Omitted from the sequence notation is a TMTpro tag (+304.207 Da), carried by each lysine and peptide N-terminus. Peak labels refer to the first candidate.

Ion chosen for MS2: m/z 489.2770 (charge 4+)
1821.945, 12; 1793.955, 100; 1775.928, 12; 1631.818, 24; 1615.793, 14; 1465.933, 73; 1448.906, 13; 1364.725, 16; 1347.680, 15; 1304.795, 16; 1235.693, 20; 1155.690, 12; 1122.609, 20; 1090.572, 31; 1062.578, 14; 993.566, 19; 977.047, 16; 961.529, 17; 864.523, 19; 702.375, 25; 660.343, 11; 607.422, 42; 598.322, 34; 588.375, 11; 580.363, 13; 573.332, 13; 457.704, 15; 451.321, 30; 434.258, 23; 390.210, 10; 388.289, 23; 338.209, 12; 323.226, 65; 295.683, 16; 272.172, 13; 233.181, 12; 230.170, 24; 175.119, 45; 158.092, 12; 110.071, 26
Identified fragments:
175.119	y1
607.422	y2
864.523	y4
993.566	y5
1122.609	y6
1235.693	y7
1364.725	y8
434.258	b1
295.683	b2^2+
961.529	b5
1090.572	b6
1347.680	b8
158.092	y1-NH3
573.332	b2-NH3
702.375	b3-NH3
1062.578	a6
Candidates, best first:
- ERELEEQEKR [0.99]
Modified residues: only the fixed ones
Molecular formula: C70[13C]14H142N20[15N]4O28
Monoisotopic mass: 1953.0776 Da
Precursor error: +0.6 ppm
Protein match: Ubiquitin carboxyl-terminal hydrolase 47 (Usp47, Q8BY87)
Location: 589-598
Protein's organism: Mus musculus
Measured neutral mass: 1953.079 Da
Order not shown by the fragments: Q7-E8

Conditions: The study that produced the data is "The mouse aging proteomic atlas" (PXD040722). Source organism: Mus musculus. The sample: strain: C57BL/6J; genotype: wild type; mixed in run: ages 6, 15, 24 and 30 months. Digest: trypsin. The peptides were measured on Orbitrap Fusion Lumos.